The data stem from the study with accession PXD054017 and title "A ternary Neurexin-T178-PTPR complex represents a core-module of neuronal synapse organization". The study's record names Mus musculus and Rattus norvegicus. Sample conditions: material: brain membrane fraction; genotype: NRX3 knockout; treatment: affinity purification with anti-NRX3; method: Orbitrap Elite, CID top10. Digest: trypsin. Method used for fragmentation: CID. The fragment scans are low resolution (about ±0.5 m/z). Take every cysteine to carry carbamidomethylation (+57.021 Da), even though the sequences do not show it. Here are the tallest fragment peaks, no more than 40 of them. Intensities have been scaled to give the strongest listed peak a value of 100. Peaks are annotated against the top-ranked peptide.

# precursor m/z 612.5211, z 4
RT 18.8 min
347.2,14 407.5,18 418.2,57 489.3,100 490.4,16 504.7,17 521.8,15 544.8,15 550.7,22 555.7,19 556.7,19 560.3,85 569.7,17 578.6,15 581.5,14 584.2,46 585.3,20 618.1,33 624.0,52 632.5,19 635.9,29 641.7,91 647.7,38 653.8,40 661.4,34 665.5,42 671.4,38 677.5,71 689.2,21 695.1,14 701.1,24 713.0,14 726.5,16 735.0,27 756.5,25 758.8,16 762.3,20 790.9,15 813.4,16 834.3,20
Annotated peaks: y3 +TAR (347.2); y4 +A (418.2); y5 +A (489.3); y6 +A (560.3); y7 +T (661.4); y8 +T (762.3); b13^2 (677.5); b14^2 +A (713.0); b15^2 +S (756.5); b20^3 (653.8); b16-H2O^2 (790.9); b17-H2O^2 (834.3); y5 iso1 (490.4)
Suggested sequence: HSDSGS[Formyl]DSKHDATASSSTTAAATAR
Confidence in the match: outside chance, 15%
Not ruled out: HS[Formyl]DSGSDSKHDATASSSTTAAATAR (outside chance, 15%); HSDS[Formyl]GSDSKHDATASSSTTAAATAR (outside chance, 15%); HSDSGSDS[Formyl]KHDATASSSTTAAATAR (outside chance, 15%); something else (uncertain, 40%)